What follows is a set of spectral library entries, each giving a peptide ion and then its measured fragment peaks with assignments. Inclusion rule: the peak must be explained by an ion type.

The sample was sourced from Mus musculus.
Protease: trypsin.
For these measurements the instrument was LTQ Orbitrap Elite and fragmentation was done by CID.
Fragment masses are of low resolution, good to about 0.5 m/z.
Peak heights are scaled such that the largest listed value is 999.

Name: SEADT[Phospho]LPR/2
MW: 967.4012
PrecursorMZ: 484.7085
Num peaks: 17
188.97 98 a2
216.95 334 b2
272.05 273 y2
288.02 89 b3
376.64 226 y6(2+)
403.06 72 b4
435.85 941 precursor-98(2+)
475.74 432 precursor-18(2+)
548.11 37 y4-18
566.14 83 y4
583.24 43 y5-98
599.15 211 b6-98
600.17 48 b6-98+i
681.24 150 y5
682.21 35 y5+i
752.24 999 y6
753.26 252 y6+i
Conf.: 99%

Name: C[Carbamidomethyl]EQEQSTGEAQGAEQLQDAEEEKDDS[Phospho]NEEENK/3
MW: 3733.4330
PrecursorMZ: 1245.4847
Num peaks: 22
675.22 52 b5
762.11 107 b6 or y6
773.43 54 y12(2+)
873.51 137 y14(2+)
882.15 80 y15-98(2+)
1002.50 64 y17-98(2+)
1051.68 128 y17(2+)
1166.73 56 y20-98(2+)
1180.17 90 y19(2+)
1192.19 100 y31(3+)
1195.28 346 y21-98(2+)
1213.09 999 precursor-98(3+)
1220.46 388 a11
1343.65 175 y23(2+)
1376.54 58 b13
1377.53 59 b13+i
1387.81 170 y25-98(2+)
1436.65 192 y25(2+)
1487.33 115 y26(2+) or b26(2+)
1505.42 75 b14
1530.72 240 y27(2+)
1737.81 68 b30(2+)
Conf.: 99%